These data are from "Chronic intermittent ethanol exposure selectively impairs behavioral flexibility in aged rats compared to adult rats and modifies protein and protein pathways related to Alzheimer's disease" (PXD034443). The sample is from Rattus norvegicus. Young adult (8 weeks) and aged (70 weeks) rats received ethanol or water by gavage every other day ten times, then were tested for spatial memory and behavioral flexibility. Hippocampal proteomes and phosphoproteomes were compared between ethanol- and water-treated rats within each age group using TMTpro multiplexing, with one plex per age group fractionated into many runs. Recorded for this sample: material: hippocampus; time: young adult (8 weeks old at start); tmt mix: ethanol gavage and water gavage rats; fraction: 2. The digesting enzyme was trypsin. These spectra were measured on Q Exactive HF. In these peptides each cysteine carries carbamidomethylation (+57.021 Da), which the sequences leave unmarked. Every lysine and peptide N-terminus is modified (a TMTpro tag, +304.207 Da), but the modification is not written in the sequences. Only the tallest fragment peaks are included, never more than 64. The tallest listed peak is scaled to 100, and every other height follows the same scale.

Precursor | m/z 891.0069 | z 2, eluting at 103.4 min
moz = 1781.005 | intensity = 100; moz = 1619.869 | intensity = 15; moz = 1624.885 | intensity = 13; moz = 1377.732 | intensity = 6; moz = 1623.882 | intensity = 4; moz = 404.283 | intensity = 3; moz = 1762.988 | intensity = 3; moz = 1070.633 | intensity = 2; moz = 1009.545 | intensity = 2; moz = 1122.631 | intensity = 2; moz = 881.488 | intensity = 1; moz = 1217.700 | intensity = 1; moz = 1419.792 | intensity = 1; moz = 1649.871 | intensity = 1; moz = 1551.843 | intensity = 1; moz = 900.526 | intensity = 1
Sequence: VCFGIQLLNAVSR
Posterior probability: 0.90
Molecular formula: C73[13C]7H134N20[15N]2O21S; Theoretical neutral mass: 1779.9990 Da; Share of listed intensity explained: 76%; Bond coverage: 6 of 12; Source protein: Monoglyceride lipase (Mgll, Q8R431); Position in protein: 207-219
Explained peaks:
900.526	y8
1070.633	y10 +GI
1217.700	y11 +F
1377.732	y12 +C
404.283	b1 +V
881.488	b5
1009.545	b6 +Q
1122.631	b7 +L
1781.005	prec